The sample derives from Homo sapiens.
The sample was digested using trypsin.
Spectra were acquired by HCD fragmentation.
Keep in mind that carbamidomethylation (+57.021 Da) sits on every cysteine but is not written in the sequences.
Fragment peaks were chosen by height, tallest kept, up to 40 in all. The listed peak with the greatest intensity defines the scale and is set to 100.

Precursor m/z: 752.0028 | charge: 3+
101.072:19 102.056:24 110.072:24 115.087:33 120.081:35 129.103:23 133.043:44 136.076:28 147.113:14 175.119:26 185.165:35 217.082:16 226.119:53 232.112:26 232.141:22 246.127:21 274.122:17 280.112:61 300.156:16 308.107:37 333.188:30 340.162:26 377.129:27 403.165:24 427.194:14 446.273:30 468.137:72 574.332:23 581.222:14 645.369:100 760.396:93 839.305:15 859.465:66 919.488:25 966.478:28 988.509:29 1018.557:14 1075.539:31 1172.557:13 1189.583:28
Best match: CFCLEEPQNSEVDAQLTGR at M+1 (90%)
Modified residues: only the fixed ones
Molecular formula: C92H145N27O35S2
Protein's organism: Homo sapiens
Neutral mass: 2252.987 Da (M+1 peak)
Residues the ladder does not order: C1-F2, P7-Q8
Fragment matches: immonium Q (101.072), immonium E (102.056), immonium F (120.081), a1 (133.043), y1 (175.119), int(SE) (217.082), int(PQ) (226.119), y2 (232.141), int(CL-CO) (246.127), int(CL) (274.122), a2 (280.112), b2 (308.107), y3 (333.188), int(PQN) (340.162), int(CLE) (403.165), int(PQNS) (427.194), y4 (446.273), b3 (468.137), y5 (574.332), b4 (581.222), y6 (645.369), y7 (760.396), b6 (839.305), y8 (859.465), y9 (988.509), y10 (1075.539), y11-NH3 (1172.557), y11 (1189.583)